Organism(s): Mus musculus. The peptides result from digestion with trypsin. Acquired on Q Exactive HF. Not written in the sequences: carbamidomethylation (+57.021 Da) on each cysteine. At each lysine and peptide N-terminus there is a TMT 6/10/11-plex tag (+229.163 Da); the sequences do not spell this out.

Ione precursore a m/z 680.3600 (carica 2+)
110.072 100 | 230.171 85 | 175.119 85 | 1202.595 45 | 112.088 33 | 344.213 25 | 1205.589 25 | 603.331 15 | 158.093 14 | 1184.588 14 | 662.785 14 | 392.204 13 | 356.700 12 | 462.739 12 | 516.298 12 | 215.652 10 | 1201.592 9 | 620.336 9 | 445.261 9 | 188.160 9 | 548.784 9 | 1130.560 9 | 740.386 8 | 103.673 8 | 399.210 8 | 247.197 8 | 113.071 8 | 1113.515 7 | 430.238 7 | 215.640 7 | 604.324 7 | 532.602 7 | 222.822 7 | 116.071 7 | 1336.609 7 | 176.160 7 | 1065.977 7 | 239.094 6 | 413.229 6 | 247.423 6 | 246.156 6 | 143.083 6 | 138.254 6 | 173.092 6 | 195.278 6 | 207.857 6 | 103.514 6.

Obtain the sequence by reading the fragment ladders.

Taking the precursor at m/z 680.3600 with its charge of 2+, we get a neutral mass of 1358.705 Da.

In the y series, reading runs from the C-terminus and begins at water plus a proton (19.018):
y1 175.119: +156.101 = R
y2 246.156: +71.037 = A
y ion 620.336: +374.180 = a gap that this step does not resolve
From the final y ion to the whole peptide (MH+): 739.38 = a gap that this step does not resolve

b series, N-terminal end first, starting from the mass of a proton (1.007):
b1 344.213: +343.206 = N with the terminal +229.16
b2 445.261: +101.048 = T
b3 516.298: +71.037 = A
b4 603.331: +87.033 = S
b5 740.386: +137.055 = H

Combined: NTASH(374.180 Da)AR. These steps give only the mass of each gap.

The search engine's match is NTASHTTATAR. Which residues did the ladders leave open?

374.180 Da is TTAT, whose residues add up to 374.180.
Calculated mass 1358.711 Da; observed 1358.705 Da.

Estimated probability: 90%
Peak assignments: [(110.072, "imm H"), (112.088, "imm R-NH3"), (158.093, "y1-NH3+"), (173.092, "internal TA"), (175.119, "y1+"), (230.171, "tag ion"), (246.156, "y2+"), (344.213, "b1+"), (445.261, "b2+"), (462.739, "b7-H2O++"), (516.298, "b3+"), (548.784, "b9-H2O++"), (603.331, "b4+"), (620.336, "y6+"), (740.386, "b5+")]